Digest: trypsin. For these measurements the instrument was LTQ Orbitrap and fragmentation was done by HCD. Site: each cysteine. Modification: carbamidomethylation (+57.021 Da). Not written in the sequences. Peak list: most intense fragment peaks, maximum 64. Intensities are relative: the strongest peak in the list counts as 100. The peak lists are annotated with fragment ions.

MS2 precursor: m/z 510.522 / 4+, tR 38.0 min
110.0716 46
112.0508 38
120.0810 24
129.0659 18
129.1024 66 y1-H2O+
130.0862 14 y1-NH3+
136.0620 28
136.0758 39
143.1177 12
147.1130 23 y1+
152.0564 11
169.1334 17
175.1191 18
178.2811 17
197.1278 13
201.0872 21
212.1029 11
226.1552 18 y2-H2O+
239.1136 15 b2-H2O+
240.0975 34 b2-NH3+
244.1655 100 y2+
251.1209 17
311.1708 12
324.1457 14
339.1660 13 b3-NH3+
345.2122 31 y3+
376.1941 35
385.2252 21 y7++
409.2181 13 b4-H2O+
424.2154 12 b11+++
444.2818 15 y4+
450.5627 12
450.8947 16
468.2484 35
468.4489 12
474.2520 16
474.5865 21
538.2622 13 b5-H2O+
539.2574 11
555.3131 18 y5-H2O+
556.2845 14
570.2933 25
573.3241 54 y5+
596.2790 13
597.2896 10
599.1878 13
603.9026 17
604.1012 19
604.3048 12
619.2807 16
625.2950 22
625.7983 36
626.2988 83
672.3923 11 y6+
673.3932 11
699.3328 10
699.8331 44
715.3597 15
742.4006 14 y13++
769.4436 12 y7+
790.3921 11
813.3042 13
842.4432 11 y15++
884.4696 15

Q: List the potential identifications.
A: QQVAEAEKKEEPVEVTPK (99%)

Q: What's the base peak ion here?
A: Ion y2+ is the peak at m/z 244.1655: the last 2 residues (PK), charge 1+.

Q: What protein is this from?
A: Surfeit locus protein 6 (Surf6, P70279), residues 164 to 181.

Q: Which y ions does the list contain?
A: y1, y2, y3, y4, y5, y6, y7, y13 and y15.